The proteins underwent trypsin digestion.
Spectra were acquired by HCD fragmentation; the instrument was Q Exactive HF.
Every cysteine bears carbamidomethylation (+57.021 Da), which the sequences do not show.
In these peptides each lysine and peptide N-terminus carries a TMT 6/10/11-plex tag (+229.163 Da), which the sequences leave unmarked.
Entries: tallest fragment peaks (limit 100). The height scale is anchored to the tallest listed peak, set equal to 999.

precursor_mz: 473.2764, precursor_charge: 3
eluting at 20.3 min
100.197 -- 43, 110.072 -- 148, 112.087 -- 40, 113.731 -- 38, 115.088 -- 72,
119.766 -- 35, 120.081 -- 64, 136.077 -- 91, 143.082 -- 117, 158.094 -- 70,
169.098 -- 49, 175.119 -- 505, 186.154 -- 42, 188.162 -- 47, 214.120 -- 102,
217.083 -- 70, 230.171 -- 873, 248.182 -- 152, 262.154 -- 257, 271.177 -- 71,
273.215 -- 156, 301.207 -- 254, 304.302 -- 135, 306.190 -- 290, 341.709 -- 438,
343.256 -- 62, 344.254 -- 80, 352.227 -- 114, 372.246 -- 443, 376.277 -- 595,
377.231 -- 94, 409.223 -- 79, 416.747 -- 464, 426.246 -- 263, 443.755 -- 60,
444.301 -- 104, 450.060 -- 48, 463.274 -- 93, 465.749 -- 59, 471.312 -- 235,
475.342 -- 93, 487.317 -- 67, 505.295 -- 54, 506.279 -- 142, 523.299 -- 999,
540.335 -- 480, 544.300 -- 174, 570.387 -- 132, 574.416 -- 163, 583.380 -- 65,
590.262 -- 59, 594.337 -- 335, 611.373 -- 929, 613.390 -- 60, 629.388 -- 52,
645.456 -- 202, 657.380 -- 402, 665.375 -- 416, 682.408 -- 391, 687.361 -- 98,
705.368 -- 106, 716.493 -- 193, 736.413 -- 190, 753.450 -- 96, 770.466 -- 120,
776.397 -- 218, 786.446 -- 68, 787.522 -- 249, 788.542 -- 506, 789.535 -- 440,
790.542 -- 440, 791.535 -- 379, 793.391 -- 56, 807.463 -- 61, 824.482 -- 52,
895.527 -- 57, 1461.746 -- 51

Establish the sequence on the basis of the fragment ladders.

The uncharged mass of the precursor at m/z 473.2764 (3+) is 1416.807 Da.

The y series is read from the C-terminus and starts from water plus a proton (19.018):
y1 175.119: +156.101 = R
y? 426.246: +251.127 = a stretch of undetermined residues
y? 523.299: +97.053 = P
y? 594.337: +71.038 = A
y? 665.375: +71.038 = A
y? 736.413: +71.038 = A
Last y ion to whole peptide (MH+): 681.40 = a stretch of undetermined residues

b-ion ladder, read starting at the N-terminus, from a single proton (1.007):
b1 301.207: +300.200 = A with the terminal +229.16
b2 372.246: +71.039 = A
b4 540.335: +168.089 = a gap (could be A + P, in either order)
b5 611.373: +71.038 = A
b6 682.408: +71.035 = A
b7 753.450: +71.042 = A
b8 824.482: +71.032 = A
b9 895.527: +71.045 = A

These steps get as far as AA[168.089 Da]AAAAAP[251.127 Da]R, leaving the gaps open.

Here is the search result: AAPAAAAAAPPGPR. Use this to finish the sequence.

168.089 = PA (calculated 168.090)
251.127 = PGP (calculated 251.127)
Total: 1416.804 Da calculated, 1416.807 Da from the precursor.

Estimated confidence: 99%
Peak assignments:
112.087 → immonium R-17
115.088 → AA-28 internal
143.082 → AA internal
158.094 → y1-17
169.098 → AP internal
175.119 → y1
214.120 → AAA internal
230.171 → tag ion
262.154 → y5^2
273.215 → a1
301.207 → b1
344.254 → a2
372.246 → b2
409.223 → y4-17
426.246 → y4
506.279 → y5-17
523.299 → y5
540.335 → b4
583.380 → a5
594.337 → y6
611.373 → b5
665.375 → y7
682.408 → b6
736.413 → y8
753.450 → b7
824.482 → b8
895.527 → b9